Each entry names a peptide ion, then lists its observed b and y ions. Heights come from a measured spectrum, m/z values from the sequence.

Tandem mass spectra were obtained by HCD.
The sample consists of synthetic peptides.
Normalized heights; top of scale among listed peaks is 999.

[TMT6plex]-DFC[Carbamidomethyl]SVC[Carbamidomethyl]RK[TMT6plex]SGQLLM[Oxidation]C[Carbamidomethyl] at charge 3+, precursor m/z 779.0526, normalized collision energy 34
[
179.048, 999 = y1
326.084, 312 = y2
345.197, 812 = b1
439.168, 31 = y3
492.266, 125 = b2
577.768, 62 = b7^2+
652.296, 140 = b3
739.328, 172 = b4
749.380, 47 = y10^2+
828.424, 125 = b10^2+
838.397, 140 = b5
892.453, 343 = b11^2+
948.995, 172 = b12^2+
995.980, 31 = y14^2+
1005.537, 94 = b13^2+
1154.528, 31 = b7
]

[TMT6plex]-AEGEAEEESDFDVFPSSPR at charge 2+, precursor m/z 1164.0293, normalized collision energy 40
[
175.119, 140 = y1
272.172, 250 = y2
301.207, 350 = b1
359.204, 80 = y3
430.250, 370 = b2
446.236, 40 = y4
487.271, 180 = b3
526.264, 210 = y9^2+
543.289, 390 = y5
616.314, 509 = b4
687.351, 280 = b5
690.357, 210 = y6
789.425, 999 = y7
816.394, 360 = b6
904.452, 70 = y8
945.436, 260 = b7
1051.521, 440 = y9
1074.479, 190 = b8
1161.511, 60 = b9
1166.548, 40 = y10
1253.580, 120 = y11
1276.538, 260 = b10
1382.622, 70 = y12
1423.606, 30 = b11
1511.665, 60 = y13
1538.633, 290 = b12
1637.702, 40 = b13
1640.708, 30 = y14
1711.745, 60 = y15
1784.770, 20 = b14
1840.787, 10 = y16
1897.809, 50 = y17
]

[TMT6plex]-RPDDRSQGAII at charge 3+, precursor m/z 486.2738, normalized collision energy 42
[
132.102, 760 = y1
193.639, 149 = b1^2+
245.186, 164 = y2
299.679, 641 = b3^2+
357.193, 328 = b4^2+
372.722, 30 = y7^2+
386.271, 388 = b1
430.235, 15 = y8^2+
435.243, 119 = b5^2+
478.759, 447 = b6^2+
483.324, 30 = b2
542.788, 194 = b7^2+
571.299, 999 = b8^2+
606.818, 537 = b9^2+
713.378, 179 = b4
744.436, 30 = y7
859.463, 45 = y8
1071.543, 15 = y10
]

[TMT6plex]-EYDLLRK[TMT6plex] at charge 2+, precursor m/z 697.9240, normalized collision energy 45
[
359.213, 390 = b1
376.276, 619 = y1
379.776, 110 = y4^2+
518.821, 70 = y6^2+
522.276, 130 = b2
532.377, 30 = y2
637.303, 999 = b3
750.387, 310 = b4
758.545, 320 = y4
863.471, 190 = b5
1036.635, 80 = y6
]

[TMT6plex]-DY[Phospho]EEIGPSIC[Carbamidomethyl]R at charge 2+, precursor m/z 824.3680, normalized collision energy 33
[
175.119, 709 = y1
335.150, 300 = y2
345.197, 529 = b1
448.234, 160 = y3
535.266, 70 = y4
588.227, 170 = b2
632.318, 440 = y5
689.340, 989 = y6
717.269, 440 = b3
802.424, 649 = y7
846.312, 999 = b4
931.467, 380 = y8
959.396, 919 = b5
1016.418, 649 = b6
1060.509, 160 = y9
1200.502, 60 = b8
1303.539, 250 = y10
1313.586, 80 = b9
]